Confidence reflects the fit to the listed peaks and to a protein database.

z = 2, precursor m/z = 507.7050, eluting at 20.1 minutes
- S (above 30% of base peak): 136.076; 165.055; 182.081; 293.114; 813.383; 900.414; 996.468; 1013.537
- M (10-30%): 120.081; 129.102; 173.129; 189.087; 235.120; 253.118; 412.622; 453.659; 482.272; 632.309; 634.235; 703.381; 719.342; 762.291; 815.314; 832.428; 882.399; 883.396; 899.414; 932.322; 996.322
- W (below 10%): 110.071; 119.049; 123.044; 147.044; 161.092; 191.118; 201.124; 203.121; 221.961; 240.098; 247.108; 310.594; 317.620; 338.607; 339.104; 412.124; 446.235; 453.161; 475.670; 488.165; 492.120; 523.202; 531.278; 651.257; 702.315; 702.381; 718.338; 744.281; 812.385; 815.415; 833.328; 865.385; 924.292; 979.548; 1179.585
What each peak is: 182.081 -> y1; 253.118 -> y2; 189.087 -> b2; 634.235 -> b6; 762.291 -> b7; 833.328 -> b8; 488.165 -> b5-18; 744.281 -> b7-18; 815.314 -> b8-18; 161.092 -> a2; 136.076 -> immonium Y
Peptide candidates:
- TSDSDQQAY (confidence 0.99)
Mods: none
Calculated monoisotopic mass: 1013.3938 Da
Explained intensity: 25%
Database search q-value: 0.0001
Protein: Optineurin (OPTN, Q96CV9)
Organism: Homo sapiens
Residues whose order the peaks leave open: T1-S2, D3-Q6

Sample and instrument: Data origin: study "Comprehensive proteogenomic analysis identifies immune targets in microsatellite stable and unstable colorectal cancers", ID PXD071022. The sample comes from Homo sapiens. Experimental condition: material: primary tumor tissue (colon); clinical group: colorectal adenocarcinoma; extract: HLA class I peptides (W6/32 immunoprecipitation). Digestion: none; peptides measured without protease treatment. Spectra from Orbitrap Ascend.